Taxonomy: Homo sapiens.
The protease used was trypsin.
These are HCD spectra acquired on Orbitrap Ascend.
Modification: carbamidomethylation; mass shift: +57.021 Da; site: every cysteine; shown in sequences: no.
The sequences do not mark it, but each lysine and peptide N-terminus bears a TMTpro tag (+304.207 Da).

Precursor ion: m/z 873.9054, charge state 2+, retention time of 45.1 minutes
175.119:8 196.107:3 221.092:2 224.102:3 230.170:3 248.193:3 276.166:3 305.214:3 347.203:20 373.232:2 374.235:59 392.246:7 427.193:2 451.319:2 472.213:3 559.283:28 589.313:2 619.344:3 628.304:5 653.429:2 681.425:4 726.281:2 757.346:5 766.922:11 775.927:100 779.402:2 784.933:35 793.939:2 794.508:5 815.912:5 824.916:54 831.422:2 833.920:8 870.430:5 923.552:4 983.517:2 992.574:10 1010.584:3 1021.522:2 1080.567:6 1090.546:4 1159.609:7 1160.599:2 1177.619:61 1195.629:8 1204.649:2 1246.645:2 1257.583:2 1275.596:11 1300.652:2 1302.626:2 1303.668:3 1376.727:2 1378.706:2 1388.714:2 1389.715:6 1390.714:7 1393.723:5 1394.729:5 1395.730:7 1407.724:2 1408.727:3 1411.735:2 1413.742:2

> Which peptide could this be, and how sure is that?
S[Phospho]PPLLES[Phospho]PDATR [very strong, 99%]

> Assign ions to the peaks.
  175.12 y1+
  276.17 y2+
  305.21 whole tag
  347.20 y3+
  472.21 b1+
  559.28 y5+
  589.31 y11-H3PO4++
  628.30 y6-H3PO4+
  681.43 b4-H3PO4+
  726.28 y6+
  757.35 y7-H3PO4+
  779.40 b4+
  794.51 b5-H3PO4+
  824.92 p-H3PO4++
  870.43 y8-H3PO4+
  923.55 b6-H3PO4+
  983.52 y9-H3PO4+
  1021.52 b6+
  1080.57 y10-H3PO4+
  1090.55 b7-H3PO4+
  1177.62 y11-H3PO4+
  1257.58 y11-H2O+
  1275.60 y11+
  1302.63 b9-H3PO4+